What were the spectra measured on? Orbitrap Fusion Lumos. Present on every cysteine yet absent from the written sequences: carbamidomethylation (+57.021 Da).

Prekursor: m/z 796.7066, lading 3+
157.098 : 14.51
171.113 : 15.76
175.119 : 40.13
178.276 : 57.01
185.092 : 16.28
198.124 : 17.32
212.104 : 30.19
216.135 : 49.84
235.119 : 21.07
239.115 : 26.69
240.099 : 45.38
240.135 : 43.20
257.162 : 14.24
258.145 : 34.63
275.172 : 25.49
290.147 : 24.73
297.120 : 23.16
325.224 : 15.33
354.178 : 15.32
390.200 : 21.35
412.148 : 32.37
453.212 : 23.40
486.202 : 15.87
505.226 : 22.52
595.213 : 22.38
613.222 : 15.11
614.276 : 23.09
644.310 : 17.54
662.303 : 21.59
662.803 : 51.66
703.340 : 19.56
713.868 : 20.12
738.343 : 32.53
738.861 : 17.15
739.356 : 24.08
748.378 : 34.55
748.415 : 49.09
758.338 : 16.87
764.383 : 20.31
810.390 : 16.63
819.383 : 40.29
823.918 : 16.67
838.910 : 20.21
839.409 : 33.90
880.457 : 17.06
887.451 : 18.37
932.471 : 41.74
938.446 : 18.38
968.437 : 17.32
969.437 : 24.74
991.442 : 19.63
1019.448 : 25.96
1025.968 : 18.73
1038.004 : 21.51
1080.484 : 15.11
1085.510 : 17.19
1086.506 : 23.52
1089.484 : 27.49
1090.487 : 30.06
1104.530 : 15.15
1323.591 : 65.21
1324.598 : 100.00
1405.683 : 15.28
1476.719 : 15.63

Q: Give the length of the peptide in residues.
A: A total of 21 residues.

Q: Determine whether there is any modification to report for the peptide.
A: Modified: yes (phosphorylation on S3).

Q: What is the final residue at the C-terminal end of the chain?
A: The residue is lysine (K).

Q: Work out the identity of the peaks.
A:
b2-H2O	198.124
b2	216.135
y2-H2O	257.162
y2-NH3	258.145
y2	275.172
y3	390.200
y4	505.226
b6-H3PO4	644.310
y12 2+	703.340
y13 2+	738.861
y13 2+ M+1	739.356
y7	819.383
y15 2+	823.918
y16 2+	880.457
y8	932.471
b18-NH3 2+	991.442
y19-H3PO4 2+	1038.004
y12	1405.683
y13	1476.719

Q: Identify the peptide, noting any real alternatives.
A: SKS[+79.9663]MDLGIADETKLNTVDDQK (prob. 90%); S[+79.9663]KSMDLGIADETKLNTVDDQK (prob. 5%)

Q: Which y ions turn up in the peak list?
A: y2, y3, y4, y7, y8, y12, y13, y15 and y16.

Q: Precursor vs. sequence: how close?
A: From the calculated m/z, 796.7049, an error of +2.2 ppm follows.

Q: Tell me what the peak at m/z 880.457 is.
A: m/z 880.457 is due to y16 2+, that is, the last 16 residues (LGIADETKLNTVDDQK), charge 2+.